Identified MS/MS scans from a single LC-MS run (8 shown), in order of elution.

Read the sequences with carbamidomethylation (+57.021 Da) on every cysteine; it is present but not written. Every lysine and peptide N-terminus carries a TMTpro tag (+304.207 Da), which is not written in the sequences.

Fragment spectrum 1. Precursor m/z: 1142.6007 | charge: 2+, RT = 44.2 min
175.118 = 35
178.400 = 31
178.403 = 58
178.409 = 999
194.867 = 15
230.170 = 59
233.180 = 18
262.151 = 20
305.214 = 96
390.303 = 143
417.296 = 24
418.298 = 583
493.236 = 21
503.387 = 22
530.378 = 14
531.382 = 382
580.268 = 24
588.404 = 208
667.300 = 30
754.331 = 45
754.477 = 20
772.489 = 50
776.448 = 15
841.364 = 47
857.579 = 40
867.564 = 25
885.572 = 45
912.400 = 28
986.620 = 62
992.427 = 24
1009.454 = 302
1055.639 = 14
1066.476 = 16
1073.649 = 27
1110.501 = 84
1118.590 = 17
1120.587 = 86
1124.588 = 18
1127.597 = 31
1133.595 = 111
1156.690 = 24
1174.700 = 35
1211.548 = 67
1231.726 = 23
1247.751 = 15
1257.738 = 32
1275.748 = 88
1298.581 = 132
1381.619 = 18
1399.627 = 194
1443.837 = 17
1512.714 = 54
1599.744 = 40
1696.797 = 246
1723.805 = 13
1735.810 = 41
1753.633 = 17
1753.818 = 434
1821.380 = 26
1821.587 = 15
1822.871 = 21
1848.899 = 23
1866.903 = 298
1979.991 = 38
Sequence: LLGPSLTSTTPASSSSGSSSR
Conf.: 0.99
Species: Homo sapiens
Matched peaks:
175.118 = 35 (y1)
178.400 = 31 (?)
178.403 = 58 (?)
178.409 = 999 (?)
194.867 = 15 (?)
230.170 = 59 (?)
233.180 = 18 (?)
262.151 = 20 (y2)
305.214 = 96 (intact tag)
390.303 = 143 (a1)
417.296 = 24 (?)
418.298 = 583 (b1)
493.236 = 21 (y5)
503.387 = 22 (a2)
530.378 = 14 (?)
531.382 = 382 (b2)
580.268 = 24 (y6)
588.404 = 208 (b3)
667.300 = 30 (y7)
754.331 = 45 (y8)
754.477 = 20 (b5-H2O)
772.489 = 50 (b5)
776.448 = 15 (?)
841.364 = 47 (y9)
857.579 = 40 (a6)
867.564 = 25 (b6-H2O)
885.572 = 45 (b6)
912.400 = 28 (y10)
986.620 = 62 (b7)
992.427 = 24 (y11-NH3)
1009.454 = 302 (y11)
1055.639 = 14 (b8-H2O)
1066.476 = 16 (?)
1073.649 = 27 (b8)
1110.501 = 84 (y12)
1118.590 = 17 (?)
1120.587 = 86 (?)
1124.588 = 18 (?)
1127.597 = 31 (?)
1133.595 = 111 (prec-H2O(2+))
1156.690 = 24 (b9-H2O)
1174.700 = 35 (b9)
1211.548 = 67 (y13)
1231.726 = 23 (?)
1247.751 = 15 (a10)
1257.738 = 32 (b10-H2O)
1275.748 = 88 (b10)
1298.581 = 132 (y14)
1381.619 = 18 (y15-H2O)
1399.627 = 194 (y15)
1443.837 = 17 (b12)
1512.714 = 54 (y16)
1599.744 = 40 (y17)
1696.797 = 246 (y18)
1723.805 = 13 (?)
1735.810 = 41 (y19-H2O)
1753.633 = 17 (?)
1753.818 = 434 (y19)
1821.380 = 26 (?)
1821.587 = 15 (?)
1822.871 = 21 (?)
1848.899 = 23 (y20-H2O)
1866.903 = 298 (y20)
1979.991 = 38 (?)

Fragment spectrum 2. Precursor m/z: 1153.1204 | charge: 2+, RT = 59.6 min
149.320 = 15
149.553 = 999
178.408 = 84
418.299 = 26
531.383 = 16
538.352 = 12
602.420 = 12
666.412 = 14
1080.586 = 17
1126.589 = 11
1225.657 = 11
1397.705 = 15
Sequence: LIASYCNVGDIEGASK
Conf.: 0.90
Species: Homo sapiens
Matched peaks:
149.320 = 15 (?)
149.553 = 999 (?)
178.408 = 84 (?)
418.299 = 26 (b1)
531.383 = 16 (b2)
538.352 = 12 (y2)
602.420 = 12 (b3)
666.412 = 14 (y4)
1080.586 = 17 (y8)
1126.589 = 11 (b7)
1225.657 = 11 (b8)
1397.705 = 15 (b10)

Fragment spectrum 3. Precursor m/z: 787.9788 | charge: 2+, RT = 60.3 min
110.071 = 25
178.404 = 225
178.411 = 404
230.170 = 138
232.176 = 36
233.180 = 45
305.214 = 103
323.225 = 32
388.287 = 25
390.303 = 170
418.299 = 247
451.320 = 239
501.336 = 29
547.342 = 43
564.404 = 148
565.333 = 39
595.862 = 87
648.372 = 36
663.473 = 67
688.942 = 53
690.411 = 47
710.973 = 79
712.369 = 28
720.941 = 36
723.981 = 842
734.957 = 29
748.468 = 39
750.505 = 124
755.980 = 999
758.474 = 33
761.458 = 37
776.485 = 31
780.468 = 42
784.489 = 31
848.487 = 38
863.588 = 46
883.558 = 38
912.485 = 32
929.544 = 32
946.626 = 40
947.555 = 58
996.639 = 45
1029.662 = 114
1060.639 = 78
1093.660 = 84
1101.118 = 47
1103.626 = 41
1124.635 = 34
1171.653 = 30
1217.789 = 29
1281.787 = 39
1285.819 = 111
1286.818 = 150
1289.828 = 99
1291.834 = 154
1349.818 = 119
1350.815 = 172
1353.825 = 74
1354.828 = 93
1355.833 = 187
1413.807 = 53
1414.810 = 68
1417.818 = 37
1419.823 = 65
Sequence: IM[Oxidation]M[Oxidation]LSVLK
Conf.: 0.99
Species: Homo sapiens
Matched peaks:
110.071 = 25 (?)
178.404 = 225 (?)
178.411 = 404 (?)
230.170 = 138 (?)
232.176 = 36 (?)
233.180 = 45 (?)
305.214 = 103 (intact tag)
323.225 = 32 (?)
388.287 = 25 (?)
390.303 = 170 (a1)
418.299 = 247 (b1)
451.320 = 239 (y1)
501.336 = 29 (b2-CH4SO)
547.342 = 43 (?)
564.404 = 148 (y2)
565.333 = 39 (b2)
595.862 = 87 (?)
648.372 = 36 (b3-CH4SO)
663.473 = 67 (y3)
688.942 = 53 (?)
690.411 = 47 (?)
710.973 = 79 (?)
712.369 = 28 (b3)
720.941 = 36 (?)
723.981 = 842 (?)
734.957 = 29 (?)
748.468 = 39 (?)
750.505 = 124 (y4)
755.980 = 999 (prec-CH4SO(2+))
758.474 = 33 (?)
761.458 = 37 (b4-CH4SO)
776.485 = 31 (?)
780.468 = 42 (?)
784.489 = 31 (?)
848.487 = 38 (b5-CH4SO)
863.588 = 46 (y5)
883.558 = 38 (?)
912.485 = 32 (b5)
929.544 = 32 (?)
946.626 = 40 (y6-CH4SO)
947.555 = 58 (b6-CH4SO)
996.639 = 45 (?)
1029.662 = 114 (?)
1060.639 = 78 (b7-CH4SO)
1093.660 = 84 (y7-CH4SO)
1101.118 = 47 (?)
1103.626 = 41 (?)
1124.635 = 34 (b7)
1171.653 = 30 (?)
1217.789 = 29 (?)
1281.787 = 39 (?)
1285.819 = 111 (?)
1286.818 = 150 (?)
1289.828 = 99 (?)
1291.834 = 154 (?)
1349.818 = 119 (?)
1350.815 = 172 (?)
1353.825 = 74 (?)
1354.828 = 93 (?)
1355.833 = 187 (?)
1413.807 = 53 (?)
1414.810 = 68 (?)
1417.818 = 37 (?)
1419.823 = 65 (?)

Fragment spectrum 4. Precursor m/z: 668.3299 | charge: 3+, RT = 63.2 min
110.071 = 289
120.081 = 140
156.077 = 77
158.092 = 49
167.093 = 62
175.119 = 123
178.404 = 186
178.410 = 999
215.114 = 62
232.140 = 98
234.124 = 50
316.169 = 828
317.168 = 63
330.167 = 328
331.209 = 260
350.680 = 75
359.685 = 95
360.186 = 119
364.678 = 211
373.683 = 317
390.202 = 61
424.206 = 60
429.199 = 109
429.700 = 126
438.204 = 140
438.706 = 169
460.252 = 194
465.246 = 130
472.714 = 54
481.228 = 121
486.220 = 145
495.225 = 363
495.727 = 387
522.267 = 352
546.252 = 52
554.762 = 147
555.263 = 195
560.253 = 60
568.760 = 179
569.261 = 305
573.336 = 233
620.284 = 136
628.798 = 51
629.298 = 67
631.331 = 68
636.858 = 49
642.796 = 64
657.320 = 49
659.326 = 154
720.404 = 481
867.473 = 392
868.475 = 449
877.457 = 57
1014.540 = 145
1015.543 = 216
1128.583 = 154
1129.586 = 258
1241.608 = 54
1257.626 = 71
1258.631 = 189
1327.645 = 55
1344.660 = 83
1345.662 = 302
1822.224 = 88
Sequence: CGHSENFFFIEVGR
Conf.: 0.99
Species: Homo sapiens
Matched peaks:
110.071 = 289 (imm. H)
120.081 = 140 (imm. F)
156.077 = 77 (?)
158.092 = 49 (y1-NH3)
167.093 = 62 (?)
175.119 = 123 (y1)
178.404 = 186 (?)
178.410 = 999 (?)
215.114 = 62 (y2-NH3)
232.140 = 98 (y2)
234.124 = 50 (?)
316.169 = 828 (?)
317.168 = 63 (?)
330.167 = 328 (b3(2+))
331.209 = 260 (y3)
350.680 = 75 (?)
359.685 = 95 (?)
360.186 = 119 (?)
364.678 = 211 (b4-H2O(2+))
373.683 = 317 (b4(2+))
390.202 = 61 (FIE internal)
424.206 = 60 (?)
429.199 = 109 (b5-H2O(2+))
429.700 = 126 (?)
438.204 = 140 (b5(2+))
438.706 = 169 (?)
460.252 = 194 (y4)
465.246 = 130 (b1)
472.714 = 54 (?)
481.228 = 121 (?)
486.220 = 145 (b6-H2O(2+))
495.225 = 363 (b6(2+))
495.727 = 387 (b6(2+) isotope)
522.267 = 352 (b2)
546.252 = 52 (?)
554.762 = 147 (?)
555.263 = 195 (?)
560.253 = 60 (?)
568.760 = 179 (b7(2+))
569.261 = 305 (?)
573.336 = 233 (y5)
620.284 = 136 (?)
628.798 = 51 (?)
629.298 = 67 (?)
631.331 = 68 (a3)
636.858 = 49 (?)
642.796 = 64 (?)
657.320 = 49 (?)
659.326 = 154 (b3)
720.404 = 481 (y6)
867.473 = 392 (y7)
868.475 = 449 (?)
877.457 = 57 (?)
1014.540 = 145 (y8)
1015.543 = 216 (?)
1128.583 = 154 (y9)
1129.586 = 258 (?)
1241.608 = 54 (?)
1257.626 = 71 (y10)
1258.631 = 189 (?)
1327.645 = 55 (?)
1344.660 = 83 (y11)
1345.662 = 302 (?)
1822.224 = 88 (?)

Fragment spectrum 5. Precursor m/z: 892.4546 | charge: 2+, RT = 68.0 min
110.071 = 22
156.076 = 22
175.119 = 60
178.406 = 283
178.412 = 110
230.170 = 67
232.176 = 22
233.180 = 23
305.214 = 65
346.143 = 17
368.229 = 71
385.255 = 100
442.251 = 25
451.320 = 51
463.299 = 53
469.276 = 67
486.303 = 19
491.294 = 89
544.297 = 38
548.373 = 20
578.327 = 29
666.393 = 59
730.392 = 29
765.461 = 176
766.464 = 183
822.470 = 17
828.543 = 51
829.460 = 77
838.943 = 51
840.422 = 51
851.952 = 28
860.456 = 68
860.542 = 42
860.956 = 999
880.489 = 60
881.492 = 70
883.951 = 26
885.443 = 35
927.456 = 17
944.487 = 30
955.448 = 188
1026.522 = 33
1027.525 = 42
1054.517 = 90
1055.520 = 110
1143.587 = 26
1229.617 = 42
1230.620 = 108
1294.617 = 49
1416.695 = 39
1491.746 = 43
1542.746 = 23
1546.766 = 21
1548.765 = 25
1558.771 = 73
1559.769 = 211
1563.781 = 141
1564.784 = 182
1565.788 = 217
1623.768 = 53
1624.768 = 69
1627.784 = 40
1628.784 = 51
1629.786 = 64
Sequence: WSFDDVPM[Oxidation]TPLR
Conf.: 0.99
Species: Homo sapiens
Matched peaks:
110.071 = 22 (?)
156.076 = 22 (?)
175.119 = 60 (y1)
178.406 = 283 (?)
178.412 = 110 (?)
230.170 = 67 (?)
232.176 = 22 (?)
233.180 = 23 (?)
305.214 = 65 (intact tag)
346.143 = 17 (?)
368.229 = 71 (y3-NH3)
385.255 = 100 (y3)
442.251 = 25 (?)
451.320 = 51 (?)
463.299 = 53 (a1)
469.276 = 67 (y4-NH3)
486.303 = 19 (y4)
491.294 = 89 (b1)
544.297 = 38 (?)
548.373 = 20 (?)
578.327 = 29 (b2)
666.393 = 59 (y6-CH4SO)
730.392 = 29 (y6)
765.461 = 176 (y7-CH4SO)
766.464 = 183 (?)
822.470 = 17 (?)
828.543 = 51 (?)
829.460 = 77 (y7)
838.943 = 51 (?)
840.422 = 51 (b4)
851.952 = 28 (?)
860.456 = 68 (prec-CH4SO(2+))
860.542 = 42 (?)
860.956 = 999 (?)
880.489 = 60 (y8-CH4SO)
881.492 = 70 (?)
883.951 = 26 (?)
885.443 = 35 (?)
927.456 = 17 (y8-NH3)
944.487 = 30 (y8)
955.448 = 188 (b5)
1026.522 = 33 (a6)
1027.525 = 42 (a6 isotope)
1054.517 = 90 (b6)
1055.520 = 110 (b6 isotope)
1143.587 = 26 (?)
1229.617 = 42 (y11-CH4SO)
1230.620 = 108 (?)
1294.617 = 49 (?)
1416.695 = 39 (?)
1491.746 = 43 (?)
1542.746 = 23 (?)
1546.766 = 21 (?)
1548.765 = 25 (?)
1558.771 = 73 (?)
1559.769 = 211 (?)
1563.781 = 141 (?)
1564.784 = 182 (?)
1565.788 = 217 (?)
1623.768 = 53 (?)
1624.768 = 69 (?)
1627.784 = 40 (?)
1628.784 = 51 (?)
1629.786 = 64 (?)

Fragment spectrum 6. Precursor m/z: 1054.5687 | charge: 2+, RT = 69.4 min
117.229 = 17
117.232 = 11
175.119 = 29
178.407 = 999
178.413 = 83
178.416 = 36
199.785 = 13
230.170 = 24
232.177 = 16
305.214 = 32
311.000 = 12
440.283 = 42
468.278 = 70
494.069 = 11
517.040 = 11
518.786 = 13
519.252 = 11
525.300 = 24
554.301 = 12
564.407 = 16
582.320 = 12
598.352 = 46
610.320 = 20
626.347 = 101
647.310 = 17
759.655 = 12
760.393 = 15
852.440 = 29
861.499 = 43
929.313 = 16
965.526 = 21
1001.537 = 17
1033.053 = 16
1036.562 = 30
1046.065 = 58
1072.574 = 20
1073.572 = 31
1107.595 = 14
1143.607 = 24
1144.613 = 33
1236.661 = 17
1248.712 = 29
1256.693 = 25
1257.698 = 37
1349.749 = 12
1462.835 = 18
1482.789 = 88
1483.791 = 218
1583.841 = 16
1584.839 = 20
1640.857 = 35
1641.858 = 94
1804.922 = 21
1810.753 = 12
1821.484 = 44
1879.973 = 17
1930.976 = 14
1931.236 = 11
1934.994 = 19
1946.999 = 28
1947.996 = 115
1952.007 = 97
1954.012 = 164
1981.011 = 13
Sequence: YGTPELAAQIIQASGER
Conf.: 0.99
Species: Homo sapiens
Matched peaks:
117.229 = 17 (?)
117.232 = 11 (?)
175.119 = 29 (y1)
178.407 = 999 (?)
178.413 = 83 (?)
178.416 = 36 (?)
199.785 = 13 (?)
230.170 = 24 (?)
232.177 = 16 (?)
305.214 = 32 (intact tag)
311.000 = 12 (?)
440.283 = 42 (a1)
468.278 = 70 (b1)
494.069 = 11 (?)
517.040 = 11 (?)
518.786 = 13 (?)
519.252 = 11 (y5)
525.300 = 24 (b2)
554.301 = 12 (?)
564.407 = 16 (?)
582.320 = 12 (?)
598.352 = 46 (a3)
610.320 = 20 (PELAAQ internal)
626.347 = 101 (b3)
647.310 = 17 (y6)
759.655 = 12 (?)
760.393 = 15 (y7)
852.440 = 29 (b5)
861.499 = 43 (?)
929.313 = 16 (?)
965.526 = 21 (b6)
1001.537 = 17 (y9)
1033.053 = 16 (?)
1036.562 = 30 (b7)
1046.065 = 58 (?)
1072.574 = 20 (y10)
1073.572 = 31 (?)
1107.595 = 14 (b8)
1143.607 = 24 (y11)
1144.613 = 33 (y11 isotope)
1236.661 = 17 (?)
1248.712 = 29 (?)
1256.693 = 25 (y12)
1257.698 = 37 (y12 isotope)
1349.749 = 12 (?)
1462.835 = 18 (?)
1482.789 = 88 (y14)
1483.791 = 218 (?)
1583.841 = 16 (y15)
1584.839 = 20 (y15 isotope)
1640.857 = 35 (y16)
1641.858 = 94 (?)
1804.922 = 21 (?)
1810.753 = 12 (?)
1821.484 = 44 (?)
1879.973 = 17 (?)
1930.976 = 14 (?)
1931.236 = 11 (?)
1934.994 = 19 (?)
1946.999 = 28 (?)
1947.996 = 115 (?)
1952.007 = 97 (?)
1954.012 = 164 (?)
1981.011 = 13 (?)

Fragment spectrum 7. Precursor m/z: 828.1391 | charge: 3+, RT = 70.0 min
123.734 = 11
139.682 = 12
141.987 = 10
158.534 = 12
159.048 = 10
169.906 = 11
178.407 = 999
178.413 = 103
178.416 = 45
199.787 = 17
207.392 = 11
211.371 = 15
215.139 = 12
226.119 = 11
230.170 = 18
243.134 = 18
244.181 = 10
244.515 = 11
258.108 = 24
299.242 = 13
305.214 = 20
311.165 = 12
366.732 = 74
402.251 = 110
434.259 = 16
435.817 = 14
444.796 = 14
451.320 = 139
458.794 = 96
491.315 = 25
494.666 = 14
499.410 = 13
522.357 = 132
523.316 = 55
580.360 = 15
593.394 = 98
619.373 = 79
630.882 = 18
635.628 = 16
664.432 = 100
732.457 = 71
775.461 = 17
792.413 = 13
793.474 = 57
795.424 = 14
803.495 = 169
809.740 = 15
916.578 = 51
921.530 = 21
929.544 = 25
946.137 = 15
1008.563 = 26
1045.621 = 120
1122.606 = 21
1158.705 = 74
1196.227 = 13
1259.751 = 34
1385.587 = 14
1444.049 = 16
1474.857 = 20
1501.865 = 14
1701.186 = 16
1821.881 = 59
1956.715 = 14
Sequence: SVQLAIEITTNSQEAAAK
Conf.: 0.99
Species: Homo sapiens
Matched peaks:
123.734 = 11 (?)
139.682 = 12 (?)
141.987 = 10 (?)
158.534 = 12 (?)
159.048 = 10 (?)
169.906 = 11 (?)
178.407 = 999 (?)
178.413 = 103 (?)
178.416 = 45 (?)
199.787 = 17 (?)
207.392 = 11 (?)
211.371 = 15 (?)
215.139 = 12 (?)
226.119 = 11 (?)
230.170 = 18 (?)
243.134 = 18 (?)
244.181 = 10 (?)
244.515 = 11 (?)
258.108 = 24 (?)
299.242 = 13 (?)
305.214 = 20 (intact tag)
311.165 = 12 (?)
366.732 = 74 (?)
402.251 = 110 (?)
434.259 = 16 (?)
435.817 = 14 (?)
444.796 = 14 (?)
451.320 = 139 (y1)
458.794 = 96 (?)
491.315 = 25 (b2)
494.666 = 14 (?)
499.410 = 13 (?)
522.357 = 132 (y2)
523.316 = 55 (?)
580.360 = 15 (?)
593.394 = 98 (y3)
619.373 = 79 (b3)
630.882 = 18 (?)
635.628 = 16 (?)
664.432 = 100 (y4)
732.457 = 71 (b4)
775.461 = 17 (y5-H2O)
792.413 = 13 (?)
793.474 = 57 (y5)
795.424 = 14 (?)
803.495 = 169 (b5)
809.740 = 15 (?)
916.578 = 51 (b6)
921.530 = 21 (y6)
929.544 = 25 (?)
946.137 = 15 (?)
1008.563 = 26 (y7)
1045.621 = 120 (b7)
1122.606 = 21 (y8)
1158.705 = 74 (b8)
1196.227 = 13 (?)
1259.751 = 34 (b9)
1385.587 = 14 (?)
1444.049 = 16 (?)
1474.857 = 20 (b11)
1501.865 = 14 (?)
1701.186 = 16 (?)
1821.881 = 59 (?)
1956.715 = 14 (?)

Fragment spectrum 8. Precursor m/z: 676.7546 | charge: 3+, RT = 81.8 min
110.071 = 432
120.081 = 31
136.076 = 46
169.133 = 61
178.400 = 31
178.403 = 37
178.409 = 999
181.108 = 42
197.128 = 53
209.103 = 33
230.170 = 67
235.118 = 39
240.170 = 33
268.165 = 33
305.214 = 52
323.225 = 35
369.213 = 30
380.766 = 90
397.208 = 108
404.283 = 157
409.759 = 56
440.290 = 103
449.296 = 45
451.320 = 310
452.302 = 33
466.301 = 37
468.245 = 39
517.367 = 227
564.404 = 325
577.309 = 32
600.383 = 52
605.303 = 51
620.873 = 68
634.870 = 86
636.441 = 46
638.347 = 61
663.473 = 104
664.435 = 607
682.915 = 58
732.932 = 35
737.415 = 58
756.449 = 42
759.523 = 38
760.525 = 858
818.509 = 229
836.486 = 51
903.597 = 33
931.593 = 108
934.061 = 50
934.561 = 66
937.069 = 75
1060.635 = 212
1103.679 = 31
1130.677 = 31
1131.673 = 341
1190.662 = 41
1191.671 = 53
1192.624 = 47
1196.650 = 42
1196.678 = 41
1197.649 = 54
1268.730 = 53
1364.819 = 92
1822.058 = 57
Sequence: VLFPGIEAHPVLK
Conf.: 0.99
Species: Homo sapiens
Matched peaks:
110.071 = 432 (imm. H)
120.081 = 31 (imm. F)
136.076 = 46 (?)
169.133 = 61 (PV-CO internal)
178.400 = 31 (?)
178.403 = 37 (?)
178.409 = 999 (?)
181.108 = 42 (AH-CO internal)
197.128 = 53 (PV internal)
209.103 = 33 (AH internal)
230.170 = 67 (?)
235.118 = 39 (HP internal)
240.170 = 33 (?)
268.165 = 33 (PGI internal)
305.214 = 52 (intact tag)
323.225 = 35 (?)
369.213 = 30 (?)
380.766 = 90 (y4(2+))
397.208 = 108 (PGIE internal)
404.283 = 157 (b1)
409.759 = 56 (?)
440.290 = 103 (?)
449.296 = 45 (y5(2+))
451.320 = 310 (y1)
452.302 = 33 (?)
466.301 = 37 (?)
468.245 = 39 (PGIEA internal)
517.367 = 227 (b2)
564.404 = 325 (y2)
577.309 = 32 (?)
600.383 = 52 (?)
605.303 = 51 (PGIEAH internal)
620.873 = 68 (?)
634.870 = 86 (b9(2+))
636.441 = 46 (a3)
638.347 = 61 (?)
663.473 = 104 (y3)
664.435 = 607 (b3)
682.915 = 58 (y10(2+))
732.932 = 35 (b11(2+))
737.415 = 58 (?)
756.449 = 42 (y11(2+))
759.523 = 38 (?)
760.525 = 858 (y4)
818.509 = 229 (b5)
836.486 = 51 (?)
903.597 = 33 (a6)
931.593 = 108 (b6)
934.061 = 50 (?)
934.561 = 66 (?)
937.069 = 75 (?)
1060.635 = 212 (b7)
1103.679 = 31 (a8)
1130.677 = 31 (?)
1131.673 = 341 (b8)
1190.662 = 41 (?)
1191.671 = 53 (?)
1192.624 = 47 (?)
1196.650 = 42 (?)
1196.678 = 41 (?)
1197.649 = 54 (?)
1268.730 = 53 (b9)
1364.819 = 92 (y10)
1822.058 = 57 (?)

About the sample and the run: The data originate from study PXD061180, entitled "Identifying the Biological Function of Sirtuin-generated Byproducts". Source species: Homo sapiens. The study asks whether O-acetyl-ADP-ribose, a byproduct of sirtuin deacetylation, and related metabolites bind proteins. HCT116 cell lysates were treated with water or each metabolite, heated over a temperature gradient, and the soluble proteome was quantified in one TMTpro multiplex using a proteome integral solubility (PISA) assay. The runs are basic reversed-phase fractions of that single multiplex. The sample: strain: HCT116; material: cell lysate; extract: soluble fraction after 48-58 °C heat gradient; multiplexed treatments: water control, O-acetyl-ADP-ribose, ADP-ribose, nicotinamide, NAD, AMP (1 mM each). Digested with trypsin. The measurements used Orbitrap Fusion Lumos as the mass spectrometer and HCD for fragmentation.